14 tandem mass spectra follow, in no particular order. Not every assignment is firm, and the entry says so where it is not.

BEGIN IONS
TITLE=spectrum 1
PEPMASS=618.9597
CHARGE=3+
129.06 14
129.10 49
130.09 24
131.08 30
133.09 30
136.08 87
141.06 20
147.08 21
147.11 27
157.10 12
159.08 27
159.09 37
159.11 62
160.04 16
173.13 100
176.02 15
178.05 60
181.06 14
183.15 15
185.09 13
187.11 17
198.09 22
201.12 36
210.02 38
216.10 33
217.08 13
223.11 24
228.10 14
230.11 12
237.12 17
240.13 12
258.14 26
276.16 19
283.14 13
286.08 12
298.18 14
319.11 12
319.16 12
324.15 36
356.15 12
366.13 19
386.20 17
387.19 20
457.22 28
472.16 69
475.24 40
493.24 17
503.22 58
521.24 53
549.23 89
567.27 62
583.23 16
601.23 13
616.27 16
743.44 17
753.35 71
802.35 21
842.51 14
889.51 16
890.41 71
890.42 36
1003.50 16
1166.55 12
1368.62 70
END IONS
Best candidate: ASQSISDYLHWYQQ[Deamidated]K (0.98)
Chemical formula: C84H119N21O27
Order not fixed by the main ion series: A1-S2, Q3-I5, S6-D7, Y12-Q13
Assignments:
| m/z | ion |
|---|---|
| 129.10 | y1-H2O |
| 130.09 | y1-NH3 |
| 131.08 | a2 |
| 136.08 | imm Y |
| 141.06 | b2-H2O |
| 147.11 | y1 |
| 159.08 | b2 |
| 159.09 | imm W |
| 258.14 | y2-H2O |
| 276.16 | y2 |
| 356.15 | b4-H2O |
| 366.13 | internal SDY |
| 386.20 | y3-H2O |
| 387.19 | y3-NH3 |
| 567.27 | y4 |
| 753.35 | y5 |
| 890.42 | y6 |
| 1003.50 | y7 |
| 1166.55 | y8 |
| 1368.62 | y10 |

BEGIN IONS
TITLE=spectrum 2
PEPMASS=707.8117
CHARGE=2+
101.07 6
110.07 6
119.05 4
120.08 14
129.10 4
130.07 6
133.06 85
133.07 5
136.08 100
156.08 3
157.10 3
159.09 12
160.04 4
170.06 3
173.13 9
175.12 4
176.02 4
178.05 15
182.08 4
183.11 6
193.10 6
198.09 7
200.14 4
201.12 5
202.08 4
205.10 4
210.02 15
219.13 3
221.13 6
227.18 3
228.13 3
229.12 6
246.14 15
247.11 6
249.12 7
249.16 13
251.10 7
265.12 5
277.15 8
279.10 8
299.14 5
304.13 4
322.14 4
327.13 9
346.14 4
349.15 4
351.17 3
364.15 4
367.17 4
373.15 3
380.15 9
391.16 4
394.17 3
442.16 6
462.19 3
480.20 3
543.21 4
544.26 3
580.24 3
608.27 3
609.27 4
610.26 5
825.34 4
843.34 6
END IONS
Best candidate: ASGYTFTDYYIN (0.80); alternatively none of these (0.20)
Assignments:
| m/z | ion |
|---|---|
| 120.08 | imm F |
| 133.06 | y1 |
| 136.08 | imm Y |
| 198.09 | b3-H2O |
| 221.13 | internal TF-CO |
| 228.13 | y2-H2O |
| 229.12 | y2-NH3 |
| 246.14 | y2 |
| 247.11 | internal YT-H2O |
| 249.12 | internal TF |
| 249.16 | internal YI-CO |
| 251.10 | internal DY-CO |
| 265.12 | internal YT |
| 277.15 | internal YI |
| 279.10 | internal DY |
| 299.14 | internal YY-CO |
| 304.13 | internal GYT-H2O |
| 322.14 | internal GYT |
| 327.13 | internal YY |
| 346.14 | internal FTD-H2O |
| 364.15 | internal FTD |
| 380.15 | internal TDY |
| 442.16 | internal DYY |
| 462.19 | b5-H2O |
| 480.20 | b5 |
| 543.21 | internal TDYY |
| 609.27 | b6-H2O |
| 825.34 | b8-H2O |
| 843.34 | b8 |

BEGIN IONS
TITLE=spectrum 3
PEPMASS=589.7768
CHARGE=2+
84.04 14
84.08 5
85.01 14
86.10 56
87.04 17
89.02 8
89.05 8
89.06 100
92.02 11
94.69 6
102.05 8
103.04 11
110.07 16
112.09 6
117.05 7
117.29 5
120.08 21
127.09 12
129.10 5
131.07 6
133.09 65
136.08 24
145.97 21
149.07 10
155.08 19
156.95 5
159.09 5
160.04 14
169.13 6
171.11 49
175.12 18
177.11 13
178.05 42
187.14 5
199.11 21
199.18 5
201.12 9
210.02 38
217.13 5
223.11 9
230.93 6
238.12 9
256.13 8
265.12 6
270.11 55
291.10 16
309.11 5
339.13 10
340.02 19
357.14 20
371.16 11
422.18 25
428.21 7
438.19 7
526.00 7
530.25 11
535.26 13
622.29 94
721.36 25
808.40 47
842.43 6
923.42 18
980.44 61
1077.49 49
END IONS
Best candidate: TPGDSVSLSC[Carbamidomethyl]R (0.99)
Chemical formula: C46H79N15O19S
Order not fixed by the main ion series: S9-C10
Assignments:
| m/z | ion |
|---|---|
| 86.10 | imm L/I |
| 112.09 | imm R-NH3 |
| 127.09 | internal PG-CO |
| 155.08 | internal PG |
| 171.11 | a2 |
| 175.12 | y1 |
| 199.11 | b2 |
| 201.12 | internal SL |
| 238.12 | b3-H2O |
| 256.13 | b3 |
| 270.11 | internal PGD |
| 357.14 | internal PGDS |
| 371.16 | b4 |
| 422.18 | y3 |
| 530.25 | y10-H2O++ |
| 535.26 | y4 |
| 622.29 | y5 |
| 721.36 | y6 |
| 808.40 | y7 |
| 923.42 | y8 |
| 980.44 | y9 |
| 1077.49 | y10 |

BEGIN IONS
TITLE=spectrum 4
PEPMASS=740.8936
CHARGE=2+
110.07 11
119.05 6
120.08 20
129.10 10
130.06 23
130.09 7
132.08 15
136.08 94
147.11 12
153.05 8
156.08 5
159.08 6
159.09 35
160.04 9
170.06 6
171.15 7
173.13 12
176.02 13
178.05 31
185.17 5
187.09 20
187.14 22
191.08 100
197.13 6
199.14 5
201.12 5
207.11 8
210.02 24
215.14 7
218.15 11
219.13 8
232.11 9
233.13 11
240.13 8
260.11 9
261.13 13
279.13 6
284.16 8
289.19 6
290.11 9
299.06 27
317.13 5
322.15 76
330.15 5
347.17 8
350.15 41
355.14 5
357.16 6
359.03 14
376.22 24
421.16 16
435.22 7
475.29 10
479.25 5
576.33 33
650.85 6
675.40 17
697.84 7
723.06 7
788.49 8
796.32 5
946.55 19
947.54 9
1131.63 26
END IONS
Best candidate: YWGQGTLVTVSAAK (0.99)
Chemical formula: C68H105N17O20
Order not fixed by the main ion series: Y1-W2, G3-Q4, G5-T6
Assignments:
| m/z | ion |
|---|---|
| 129.10 | y1-H2O |
| 130.09 | y1-NH3 |
| 136.08 | imm Y |
| 147.11 | y1 |
| 159.08 | internal GT |
| 159.09 | imm W |
| 187.14 | internal TL-CO |
| 197.13 | internal TL-H2O |
| 201.12 | y2-NH3 |
| 215.14 | internal TL |
| 218.15 | y2 |
| 289.19 | y3 |
| 322.15 | a2 |
| 350.15 | b2 |
| 376.22 | y4 |
| 475.29 | y5 |
| 576.33 | y6 |
| 650.85 | y13-NH3++ |
| 675.40 | y7 |
| 788.49 | y8 |
| 946.55 | y10 |
| 1131.63 | y12 |

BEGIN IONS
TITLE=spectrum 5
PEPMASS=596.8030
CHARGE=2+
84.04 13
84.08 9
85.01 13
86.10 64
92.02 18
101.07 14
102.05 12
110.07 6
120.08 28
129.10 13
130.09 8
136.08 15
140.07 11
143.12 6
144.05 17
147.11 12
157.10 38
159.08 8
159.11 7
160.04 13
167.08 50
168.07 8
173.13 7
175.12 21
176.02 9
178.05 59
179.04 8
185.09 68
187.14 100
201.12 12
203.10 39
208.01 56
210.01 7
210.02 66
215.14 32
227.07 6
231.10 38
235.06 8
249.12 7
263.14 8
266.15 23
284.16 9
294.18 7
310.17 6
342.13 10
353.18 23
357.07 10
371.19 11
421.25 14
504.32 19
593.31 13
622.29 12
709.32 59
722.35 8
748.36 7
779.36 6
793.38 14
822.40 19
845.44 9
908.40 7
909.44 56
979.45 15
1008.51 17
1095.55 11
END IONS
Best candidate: PSVSISFNGER (0.99)
Chemical formula: C51H81N15O18
Order not fixed by the main ion series: F7-E10
Assignments:
| m/z | ion |
|---|---|
| 84.04 | imm E-H2O |
| 86.10 | imm L/I |
| 102.05 | imm E |
| 120.08 | imm F |
| 157.10 | a2 |
| 167.08 | b2-H2O |
| 175.12 | y1 |
| 185.09 | b2 |
| 266.15 | b3-H2O |
| 284.16 | b3 |
| 353.18 | b4-H2O |
| 371.19 | b4 |
| 622.29 | y5 |
| 709.32 | y6 |
| 822.40 | y7 |
| 909.44 | y8 |
| 1008.51 | y9 |
| 1095.55 | y10 |

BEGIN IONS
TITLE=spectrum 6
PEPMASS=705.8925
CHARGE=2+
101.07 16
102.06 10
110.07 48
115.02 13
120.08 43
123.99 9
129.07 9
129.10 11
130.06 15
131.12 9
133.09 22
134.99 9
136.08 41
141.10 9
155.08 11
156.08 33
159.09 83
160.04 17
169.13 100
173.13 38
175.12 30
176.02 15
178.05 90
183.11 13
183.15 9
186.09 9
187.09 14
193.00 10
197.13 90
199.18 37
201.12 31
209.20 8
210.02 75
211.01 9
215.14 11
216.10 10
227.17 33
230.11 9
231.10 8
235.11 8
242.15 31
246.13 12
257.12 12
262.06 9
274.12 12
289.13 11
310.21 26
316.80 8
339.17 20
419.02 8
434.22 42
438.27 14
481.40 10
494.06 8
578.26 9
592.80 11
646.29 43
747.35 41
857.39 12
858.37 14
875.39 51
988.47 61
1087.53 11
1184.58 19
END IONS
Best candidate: ILPVIQTPDMQR (0.99)
Chemical formula: C62H107N17O18S
Order not fixed by the main ion series: P3-V4, P8-D9, M10-Q11
Assignments:
| m/z | ion |
|---|---|
| 101.07 | imm Q |
| 175.12 | y1 |
| 199.18 | a2 |
| 227.17 | b2 |
| 310.21 | internal LPV |
| 434.22 | y3 |
| 438.27 | internal PVIQ |
| 592.80 | y10++ |
| 646.29 | y5 |
| 747.35 | y6 |
| 857.39 | y7-H2O |
| 858.37 | y7-NH3 |
| 875.39 | y7 |
| 988.47 | y8 |

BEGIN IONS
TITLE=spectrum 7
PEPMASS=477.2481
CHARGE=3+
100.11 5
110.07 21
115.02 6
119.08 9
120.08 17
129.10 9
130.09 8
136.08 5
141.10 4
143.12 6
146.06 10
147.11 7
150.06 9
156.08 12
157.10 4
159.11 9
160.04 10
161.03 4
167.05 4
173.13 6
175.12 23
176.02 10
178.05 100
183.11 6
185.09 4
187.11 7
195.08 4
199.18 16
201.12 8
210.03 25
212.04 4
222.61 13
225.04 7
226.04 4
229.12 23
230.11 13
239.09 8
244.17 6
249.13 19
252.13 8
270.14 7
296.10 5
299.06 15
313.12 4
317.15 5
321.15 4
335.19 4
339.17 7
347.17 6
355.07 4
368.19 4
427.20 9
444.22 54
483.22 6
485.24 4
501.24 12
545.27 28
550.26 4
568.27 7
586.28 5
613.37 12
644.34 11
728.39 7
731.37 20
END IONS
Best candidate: TQSPATLSVTPGDR (0.99)
Chemical formula: C59H100N18O23
Order not fixed by the main ion series: T1-Q2, P4-A5, G12-D13
Assignments:
| m/z | ion |
|---|---|
| 175.12 | y1 |
| 222.61 | y4++ |
| 230.11 | b2 |
| 252.13 | internal PAT-H2O |
| 270.14 | internal PAT |
| 317.15 | b3 |
| 347.17 | y3 |
| 427.20 | y4-NH3 |
| 444.22 | y4 |
| 485.24 | b5 |
| 545.27 | y5 |
| 568.27 | b6-H2O |
| 586.28 | b6 |
| 644.34 | y6 |
| 731.37 | y7 |

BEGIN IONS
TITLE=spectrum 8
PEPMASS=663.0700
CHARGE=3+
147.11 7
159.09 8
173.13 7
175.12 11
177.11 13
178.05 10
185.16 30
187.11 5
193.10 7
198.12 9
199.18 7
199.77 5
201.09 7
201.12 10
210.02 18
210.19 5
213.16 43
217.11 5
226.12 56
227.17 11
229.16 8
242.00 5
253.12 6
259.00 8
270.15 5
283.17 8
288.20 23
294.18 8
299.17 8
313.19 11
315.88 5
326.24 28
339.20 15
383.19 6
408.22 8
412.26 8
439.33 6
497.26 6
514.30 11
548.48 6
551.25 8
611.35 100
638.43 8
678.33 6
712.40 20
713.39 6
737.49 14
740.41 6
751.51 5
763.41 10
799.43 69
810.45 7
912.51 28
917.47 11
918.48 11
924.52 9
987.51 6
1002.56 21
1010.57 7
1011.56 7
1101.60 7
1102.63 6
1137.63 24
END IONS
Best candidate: VLLLVQALPQISTPPEIR (0.99)
Chemical formula: C92H159N23O25
Order not fixed by the main ion series: V1-L2, V5-A7, P9-Q10, P15-E16
Assignments:
| m/z | ion |
|---|---|
| 173.13 | internal IS-CO |
| 175.12 | y1 |
| 185.16 | a2 |
| 198.12 | internal PQ-CO |
| 199.18 | internal LL-CO |
| 201.12 | internal IS |
| 213.16 | b2 |
| 226.12 | internal PQ |
| 227.17 | internal LL |
| 288.20 | y2 |
| 299.17 | internal VQA |
| 313.19 | internal QAL |
| 326.24 | b3 |
| 339.20 | internal LPQ |
| 383.19 | internal STPP |
| 412.26 | internal LVQA |
| 439.33 | b4 |
| 514.30 | y4 |
| 611.35 | y5 |
| 712.40 | y6 |
| 737.49 | b7 |
| 799.43 | y7 |
| 912.51 | y8 |
| 1137.63 | y10 |

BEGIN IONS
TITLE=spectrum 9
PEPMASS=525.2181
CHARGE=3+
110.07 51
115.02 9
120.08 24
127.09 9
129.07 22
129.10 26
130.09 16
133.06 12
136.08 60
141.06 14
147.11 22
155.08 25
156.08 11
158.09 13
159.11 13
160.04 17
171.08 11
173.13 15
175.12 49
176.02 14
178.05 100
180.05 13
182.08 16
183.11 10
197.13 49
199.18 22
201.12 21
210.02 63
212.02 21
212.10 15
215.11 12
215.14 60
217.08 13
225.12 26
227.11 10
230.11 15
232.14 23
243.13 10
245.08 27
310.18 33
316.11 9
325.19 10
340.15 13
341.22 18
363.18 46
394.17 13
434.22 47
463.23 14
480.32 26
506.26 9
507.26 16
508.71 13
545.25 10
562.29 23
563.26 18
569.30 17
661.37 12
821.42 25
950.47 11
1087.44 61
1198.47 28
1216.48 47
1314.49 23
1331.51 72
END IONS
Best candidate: ELDEATESNEAMGR, carrying a sodium ion in place of a proton (+21.982 Da) at an undetermined site (0.90)
Assignments:
| m/z | ion |
|---|---|
| 158.09 | y1-NH3 |
| 175.12 | y1 |
| 215.11 | y2-NH3 |
| 215.14 | a2 |
| 225.12 | b2-H2O |
| 232.14 | y2 |
| 243.13 | b2 |
| 316.11 | internal DEA |
| 340.15 | b3-H2O |
| 363.18 | y3 |
| 434.22 | y4 |
| 508.71 | y9++ |
| 545.25 | y5-H2O |
| 563.26 | y5 |
| 1087.44 | y10 |
| 1198.47 | y11-H2O |
| 1216.48 | y11 |
| 1314.49 | y12-NH3 |
| 1331.51 | y12 |

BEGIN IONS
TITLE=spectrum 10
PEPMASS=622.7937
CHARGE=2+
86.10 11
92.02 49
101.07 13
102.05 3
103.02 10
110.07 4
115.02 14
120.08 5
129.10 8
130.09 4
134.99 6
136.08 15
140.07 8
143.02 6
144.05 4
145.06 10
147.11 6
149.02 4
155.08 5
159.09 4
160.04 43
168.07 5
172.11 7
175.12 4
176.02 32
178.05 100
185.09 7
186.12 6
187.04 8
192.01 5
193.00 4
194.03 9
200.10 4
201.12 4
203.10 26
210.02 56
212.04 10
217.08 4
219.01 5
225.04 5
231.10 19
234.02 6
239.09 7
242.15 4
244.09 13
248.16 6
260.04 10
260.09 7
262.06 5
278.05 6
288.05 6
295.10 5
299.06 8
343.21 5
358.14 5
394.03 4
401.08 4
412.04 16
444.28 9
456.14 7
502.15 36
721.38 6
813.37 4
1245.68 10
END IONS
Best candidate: SGDTYYNPSLK (0.65); alternatively none of these (0.35)
Assignments:
| m/z | ion |
|---|---|
| 86.10 | imm L/I |
| 129.10 | y1-H2O |
| 130.09 | y1-NH3 |
| 136.08 | imm Y |
| 145.06 | b2 |
| 147.11 | y1 |
| 260.09 | b3 |
| 444.28 | y4 |
| 721.38 | y6 |

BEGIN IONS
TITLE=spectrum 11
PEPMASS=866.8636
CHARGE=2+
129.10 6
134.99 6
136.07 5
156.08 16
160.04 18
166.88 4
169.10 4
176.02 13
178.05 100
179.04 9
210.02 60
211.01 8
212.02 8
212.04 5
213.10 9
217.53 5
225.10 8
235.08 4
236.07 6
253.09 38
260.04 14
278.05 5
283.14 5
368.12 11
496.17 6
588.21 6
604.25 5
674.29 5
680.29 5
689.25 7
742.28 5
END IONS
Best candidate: DHDGYTAADLAEFNGH (0.90)
Chemical formula: C74H101N21O28
Order not fixed by the main ion series: D1-H2, G4-Y5, A7-L10, A11-N14
Assignments:
| m/z | ion |
|---|---|
| 136.07 | imm Y |
| 156.08 | y1 |
| 213.10 | y2 |
| 225.10 | a2 |
| 235.08 | b2-H2O |
| 253.09 | b2 |
| 368.12 | b3 |
| 588.21 | b5 |
| 674.29 | y6 |
| 689.25 | b6 |
| 742.28 | b7-H2O |

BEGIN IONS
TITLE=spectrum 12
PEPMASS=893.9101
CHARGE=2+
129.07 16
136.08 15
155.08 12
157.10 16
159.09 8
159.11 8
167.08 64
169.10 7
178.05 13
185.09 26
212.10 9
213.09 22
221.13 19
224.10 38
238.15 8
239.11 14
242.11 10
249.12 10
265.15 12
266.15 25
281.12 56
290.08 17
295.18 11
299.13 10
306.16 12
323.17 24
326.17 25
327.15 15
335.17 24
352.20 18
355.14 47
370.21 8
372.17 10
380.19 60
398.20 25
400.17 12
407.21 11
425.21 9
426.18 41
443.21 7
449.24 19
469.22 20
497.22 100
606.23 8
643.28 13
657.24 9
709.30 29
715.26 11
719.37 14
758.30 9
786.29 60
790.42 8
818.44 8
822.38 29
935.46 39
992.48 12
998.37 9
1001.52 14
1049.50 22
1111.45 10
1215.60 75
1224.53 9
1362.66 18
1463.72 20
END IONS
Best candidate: EC[Carbamidomethyl]PPC[Carbamidomethyl]AAPDLLGGPSVF (0.90)
Chemical formula: C78H119N19O25S2
Order not fixed by the main ion series: E1-C2, P3-A6, P8-D9, P14-S15, V16-F17
Assignments:
| m/z | ion |
|---|---|
| 265.15 | y2 |
| 290.08 | b2 |
| 449.24 | y4 |
| 715.26 | b6 |
| 758.30 | a7 |
| 786.29 | b7 |
| 998.37 | b9 |
| 1001.52 | y10 |
| 1111.45 | b10 |
| 1224.53 | b11 |

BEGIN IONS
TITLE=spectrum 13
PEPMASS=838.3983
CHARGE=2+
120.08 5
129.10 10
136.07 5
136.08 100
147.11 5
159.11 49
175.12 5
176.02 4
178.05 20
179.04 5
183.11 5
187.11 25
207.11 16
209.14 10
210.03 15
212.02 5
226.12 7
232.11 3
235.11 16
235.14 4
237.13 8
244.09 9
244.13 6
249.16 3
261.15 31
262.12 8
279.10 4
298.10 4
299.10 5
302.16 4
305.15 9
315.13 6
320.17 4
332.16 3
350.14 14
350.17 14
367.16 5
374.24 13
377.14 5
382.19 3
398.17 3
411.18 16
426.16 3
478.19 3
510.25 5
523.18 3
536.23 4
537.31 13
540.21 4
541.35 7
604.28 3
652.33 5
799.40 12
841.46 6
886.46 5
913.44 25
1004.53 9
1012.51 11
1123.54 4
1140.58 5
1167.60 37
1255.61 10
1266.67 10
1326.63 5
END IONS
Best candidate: SVYADQVNFDYLNK (0.99)
Chemical formula: C76H110N18O25
Order not fixed by the main ion series: S1-V2
Assignments:
| m/z | ion |
|---|---|
| 120.08 | imm F |
| 129.10 | y1-H2O |
| 136.08 | imm Y |
| 147.11 | y1 |
| 159.11 | a2 |
| 187.11 | b2 |
| 207.11 | internal YA-CO |
| 235.11 | internal YA |
| 244.09 | internal DQ |
| 244.13 | y2-NH3 |
| 261.15 | y2 |
| 262.12 | internal NF |
| 279.10 | internal DY |
| 315.13 | internal ADQ |
| 332.16 | b3-H2O |
| 350.14 | internal YAD |
| 350.17 | b3 |
| 374.24 | y3 |
| 377.14 | internal NFD |
| 426.16 | internal FDY |
| 478.19 | internal YADQ |
| 536.23 | b5 |
| 537.31 | y4 |
| 540.21 | internal NFDY |
| 652.33 | y5 |
| 799.40 | y6 |
| 913.44 | y7 |
| 1012.51 | y8 |
| 1123.54 | y9-NH3 |
| 1140.58 | y9 |
| 1255.61 | y10 |
| 1326.63 | y11 |

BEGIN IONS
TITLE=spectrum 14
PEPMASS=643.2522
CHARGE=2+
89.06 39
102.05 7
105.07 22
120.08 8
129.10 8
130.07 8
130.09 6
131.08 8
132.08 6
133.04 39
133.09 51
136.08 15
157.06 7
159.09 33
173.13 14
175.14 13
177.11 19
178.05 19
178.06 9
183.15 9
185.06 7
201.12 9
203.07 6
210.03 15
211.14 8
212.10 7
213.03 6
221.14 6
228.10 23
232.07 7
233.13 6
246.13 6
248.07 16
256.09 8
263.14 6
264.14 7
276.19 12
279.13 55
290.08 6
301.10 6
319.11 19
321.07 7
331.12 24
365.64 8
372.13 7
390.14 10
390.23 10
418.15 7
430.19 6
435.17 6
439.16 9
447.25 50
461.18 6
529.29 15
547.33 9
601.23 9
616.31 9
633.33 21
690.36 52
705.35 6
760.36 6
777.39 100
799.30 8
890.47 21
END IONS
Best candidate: DSAGVWAC[Carbamidomethyl]C[Carbamidomethyl]PY (0.80); alternatively none of these (0.20)
Assignments:
| m/z | ion |
|---|---|
| 133.04 | imm C(cam) |
| 136.08 | imm Y |
| 159.09 | imm W |
| 185.06 | b2-H2O |
| 203.07 | b2 |
| 256.09 | b3-H2O |
| 279.13 | y2 |
| 331.12 | b4 |
| 430.19 | b5 |
| 439.16 | y3 |

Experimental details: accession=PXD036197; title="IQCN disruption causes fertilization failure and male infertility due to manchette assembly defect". Organism(s): Mus musculus. Proteins were proteolysed with trypsin. Mass spectrometer: Q Exactive HF. Multiply charged fragments may be listed at their singly charged m/z, since the data were charge-deconvoluted.